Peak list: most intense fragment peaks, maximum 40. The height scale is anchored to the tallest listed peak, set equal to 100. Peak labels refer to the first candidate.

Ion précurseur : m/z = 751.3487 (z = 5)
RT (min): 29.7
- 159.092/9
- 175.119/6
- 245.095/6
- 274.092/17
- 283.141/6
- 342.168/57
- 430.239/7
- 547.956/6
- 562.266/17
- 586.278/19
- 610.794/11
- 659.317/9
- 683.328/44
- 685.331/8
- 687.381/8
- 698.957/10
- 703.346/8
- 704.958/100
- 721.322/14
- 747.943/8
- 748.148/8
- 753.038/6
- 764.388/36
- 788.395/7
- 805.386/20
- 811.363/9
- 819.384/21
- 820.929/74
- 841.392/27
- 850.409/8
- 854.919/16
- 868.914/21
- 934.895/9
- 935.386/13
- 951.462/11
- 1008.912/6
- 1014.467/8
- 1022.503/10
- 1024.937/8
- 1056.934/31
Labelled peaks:
- y_1, 175.119
- PM[Oxidation] internal, 245.095
- PQG internal, 283.141
- b_11^2, 562.266
- b_12^2, 610.794
- b_13^2, 659.317
- y_7-18, 685.331
- y_7, 703.346
- y_19^3, 704.958
- precursor-17^5, 747.943
- precursor-17^5 iso1, 748.148
- b_15^2, 764.388
- y_15^2, 811.363
- b_16^2, 820.929
- b_8, 841.392
- y_8, 850.409
- y_17^2, 934.895
- y_9, 951.462
- y_10, 1022.503
- y_19-64^2, 1024.937
- y_19^2, 1056.934
Ranking:
1. DHSHGPPLPQGPPPLLPM[Oxidation]SC[Carbamidomethyl]SSC[Carbamidomethyl]QHATFGTNGAQR: 0.90
Calculated mass: 3751.7042 Da | Explained intensity: 57% | Observed mass: 3751.707 Da | Order not shown by the fragments: D1-L8, P9-G11, P14-L15, P17-M18, S19-C20, S21-H25, G29-Q34

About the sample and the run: Recorded for this sample: material: plasma. Digestion enzyme: trypsin. The peptide ions were fragmented by HCD.